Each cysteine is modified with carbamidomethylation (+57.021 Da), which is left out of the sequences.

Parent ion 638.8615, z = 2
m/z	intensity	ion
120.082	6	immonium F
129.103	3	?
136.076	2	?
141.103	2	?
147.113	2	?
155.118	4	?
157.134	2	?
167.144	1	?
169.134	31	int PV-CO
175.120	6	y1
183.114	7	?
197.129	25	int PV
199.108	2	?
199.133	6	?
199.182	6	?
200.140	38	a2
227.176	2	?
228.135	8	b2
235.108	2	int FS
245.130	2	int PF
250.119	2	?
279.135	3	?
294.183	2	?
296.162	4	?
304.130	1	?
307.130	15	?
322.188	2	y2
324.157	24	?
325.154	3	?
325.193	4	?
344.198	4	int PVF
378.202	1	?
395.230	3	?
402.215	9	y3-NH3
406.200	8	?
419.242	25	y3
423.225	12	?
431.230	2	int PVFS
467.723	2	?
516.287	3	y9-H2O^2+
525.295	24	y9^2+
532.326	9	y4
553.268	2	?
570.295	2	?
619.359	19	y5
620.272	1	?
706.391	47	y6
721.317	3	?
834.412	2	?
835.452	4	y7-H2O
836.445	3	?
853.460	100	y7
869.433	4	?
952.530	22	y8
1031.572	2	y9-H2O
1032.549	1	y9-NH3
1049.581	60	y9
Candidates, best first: {"NLPVFSSLPFR": 0.99}
Modifications: none | Elemental formula: C61H93N15O15 | Precursor mass error: +8.5 ppm | Intensity explained: 77% | Backbone bonds with an ion: 9 of 10 | From protein: Photoreceptor-specific nuclear receptor (NR2E3, Q9Y5X4) | Protein positions: 237-247 | Residues the ladder does not order: N1-L2

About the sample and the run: Derived from Homo sapiens. Enzyme used for proteolysis: trypsin. Fragmentation method: HCD.